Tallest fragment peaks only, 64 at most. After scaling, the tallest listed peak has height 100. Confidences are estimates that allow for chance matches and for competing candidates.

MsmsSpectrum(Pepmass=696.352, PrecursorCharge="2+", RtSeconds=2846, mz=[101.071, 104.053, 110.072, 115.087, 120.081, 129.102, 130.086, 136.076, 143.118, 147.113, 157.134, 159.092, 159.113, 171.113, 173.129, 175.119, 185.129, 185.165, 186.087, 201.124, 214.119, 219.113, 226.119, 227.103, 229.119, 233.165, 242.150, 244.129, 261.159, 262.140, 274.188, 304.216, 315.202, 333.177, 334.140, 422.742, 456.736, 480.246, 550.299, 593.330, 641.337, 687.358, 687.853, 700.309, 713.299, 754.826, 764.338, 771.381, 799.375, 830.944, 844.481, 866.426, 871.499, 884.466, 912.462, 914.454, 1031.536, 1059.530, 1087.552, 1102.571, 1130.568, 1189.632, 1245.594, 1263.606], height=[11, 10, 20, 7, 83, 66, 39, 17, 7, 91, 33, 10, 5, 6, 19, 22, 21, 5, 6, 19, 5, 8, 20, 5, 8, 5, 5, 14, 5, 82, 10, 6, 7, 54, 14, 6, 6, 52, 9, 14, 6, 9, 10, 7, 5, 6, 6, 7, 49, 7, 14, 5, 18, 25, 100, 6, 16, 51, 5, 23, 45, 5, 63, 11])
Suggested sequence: C[Pyro-carbamidomethyl]GLRETVIFADK
Match confidence: favoured
Measured neutral mass: 1390.689 Da
Annotated peaks: 120.081 is immonium F, 129.102 is y1-H2O, 130.086 is y1-NH3, 143.118 is internal GL-CO, 147.113 is y1, 171.113 is internal GL, 173.129 is internal TV-CO, 201.124 is internal TV, 219.113 is internal FA, 233.165 is internal IF-CO, 244.129 is y2-H2O, 261.159 is internal IF, 262.140 is y2, 333.177 is y3, 334.140 is internal FAD, 456.736 is b8++, 480.246 is y4, 593.330 is y5, 700.309 is b6, 771.381 is a7, 799.375 is b7, 884.466 is a8, 912.462 is b8, 1031.536 is a9, 1059.530 is b9, 1102.571 is a10, 1130.568 is b10, 1245.594 is b11

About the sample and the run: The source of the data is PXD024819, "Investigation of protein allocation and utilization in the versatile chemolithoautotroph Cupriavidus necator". The sample was prepared from Cupriavidus necator H16. The sample: strain: H16 (DSM 428); genome: GCA_000009285.2; material: whole cells; setting: chemostat steady state; medium: minimal medium, ammonium limitation (fructose carbon source); dilution rate: 0.20 per hour. The proteins had been digested by trypsin. Which instrument and fragmentation? Q Exactive HF and HCD.